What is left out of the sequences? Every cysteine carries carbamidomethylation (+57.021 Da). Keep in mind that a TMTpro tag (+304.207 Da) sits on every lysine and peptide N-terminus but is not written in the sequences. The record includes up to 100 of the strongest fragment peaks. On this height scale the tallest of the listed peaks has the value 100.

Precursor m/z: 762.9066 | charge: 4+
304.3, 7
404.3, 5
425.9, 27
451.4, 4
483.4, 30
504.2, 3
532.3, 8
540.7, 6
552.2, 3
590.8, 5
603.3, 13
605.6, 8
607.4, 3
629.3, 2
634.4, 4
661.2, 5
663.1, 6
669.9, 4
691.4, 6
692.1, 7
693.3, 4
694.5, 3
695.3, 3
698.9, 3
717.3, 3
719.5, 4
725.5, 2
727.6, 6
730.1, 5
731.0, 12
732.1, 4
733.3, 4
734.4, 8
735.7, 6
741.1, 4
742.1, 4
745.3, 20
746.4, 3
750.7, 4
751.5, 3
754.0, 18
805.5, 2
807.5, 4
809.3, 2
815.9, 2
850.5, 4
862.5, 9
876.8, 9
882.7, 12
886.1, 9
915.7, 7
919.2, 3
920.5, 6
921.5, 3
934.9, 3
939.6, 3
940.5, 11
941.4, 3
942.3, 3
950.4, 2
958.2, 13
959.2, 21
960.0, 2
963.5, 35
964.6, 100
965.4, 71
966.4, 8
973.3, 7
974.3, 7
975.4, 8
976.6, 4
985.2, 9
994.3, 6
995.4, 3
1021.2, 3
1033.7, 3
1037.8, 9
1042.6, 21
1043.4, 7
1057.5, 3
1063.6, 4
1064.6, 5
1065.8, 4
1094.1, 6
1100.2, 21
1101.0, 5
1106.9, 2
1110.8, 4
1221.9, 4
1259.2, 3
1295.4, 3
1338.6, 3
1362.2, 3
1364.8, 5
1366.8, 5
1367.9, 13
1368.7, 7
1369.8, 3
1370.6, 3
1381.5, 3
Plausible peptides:
* VQAMQISSEKEEDDNEKR [99%]
PTMs: only the fixed ones | Calculated mass: 3047.6015 Da | Error: -1.4 ppm | Matched intensity: 30% | Bonds covered: 14 of 17 | Protein match: Protein CDV3 homolog (CDV3, Q9UKY7) | Protein positions: 100-117 | Residues the ladder does not order: E12-D13, N15-E16
Peak annotations: 483.4 = y5(2+); 425.9 = y4(2+); 1100.2 = b14(2+); 1042.6 = b13(2+); 959.2 = b17(3+); 603.3 = b3; 882.7 = y17(3+); 985.2 = b12(2+) or y11-H2O(2+); 1037.8 = y12(2+); 886.1 = y9(2+); 862.5 = b5; 532.3 = b2; 605.6 = y7(2+); 975.4 = b6; 734.4 = b4; 1094.1 = y13(2+); 920.5 = b11(2+); 404.3 = b1; 976.6 = b6 iso1; 850.5 = y4; 607.4 = y2; 1338.6 = y8; 950.4 = y10(2+)

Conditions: Species sampled: Homo sapiens. Sample conditions: strain: HEK293; material: streptavidin pulldown of cell lysate; extract: biotinylated proteins (BASU proximity labelling, streptavidin enrichment); mixed conditions: ZIKV sfRNA-BoxB or control RNA motif, Zika virus or mock infection. The proteins were cleaved with trypsin. Mass spectrometer Q Exactive HF, fragmentation CID. Fragments were measured at unit resolution, so match them within 0.5 m/z.